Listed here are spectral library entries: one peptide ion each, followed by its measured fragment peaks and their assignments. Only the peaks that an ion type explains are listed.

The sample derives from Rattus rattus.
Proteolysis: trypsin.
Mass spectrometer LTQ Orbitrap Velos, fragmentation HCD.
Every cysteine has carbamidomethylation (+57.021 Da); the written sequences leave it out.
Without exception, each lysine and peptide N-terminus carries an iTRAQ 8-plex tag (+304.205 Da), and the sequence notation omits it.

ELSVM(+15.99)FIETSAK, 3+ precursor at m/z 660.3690
102.0549, 6 immonium E | 187.1076, 3 int. SV | 215.1366, 7 int. IE-CO | 233.1648, 24 int. FI-CO | 243.1339, 8 int. IE | 247.1118, 6 int. VM(+15.99) | 261.1590, 6 int. FI | 267.1161, 18 int. M(+15.99)F-CO | 295.1115, 7 int. M(+15.99)F | 305.2099, 13 intact tag
316.1338, 3 int. SVM(+15.99)-H2O | 334.1430, 5 int. SVM(+15.99) | 406.2584, 6 a1+ | 408.1936, 5 int. M(+15.99)FI | 434.2520, 94 b1+ | 451.3152, 63 y1+ | 519.3409, 11 a2+ | 522.3522, 40 y2+ | 529.3265, 3 b2-H2O+ | 547.3361, 58 b2+
606.3740, 12 a3+ | 609.3842, 25 y3+ | 616.3575, 100 b3-H2O+ | 634.3681, 94 b3+ | 705.4422, 17 a4+ | 710.4327, 23 y4+ | 715.4254, 48 b4-H2O+ | 733.4362, 92 b4+ | 816.4741, 46 b5-CH4SO+ | 821.4644, 8 y5-H2O+
839.4744, 12 y5+ | 862.4595, 3 b5-H2O+ | 880.4720, 82 b5+ | 963.5411, 9 b6-CH4SO+ | 999.5430, 11 a6+ | 1027.5419, 20 b6+
Confidence: 0.99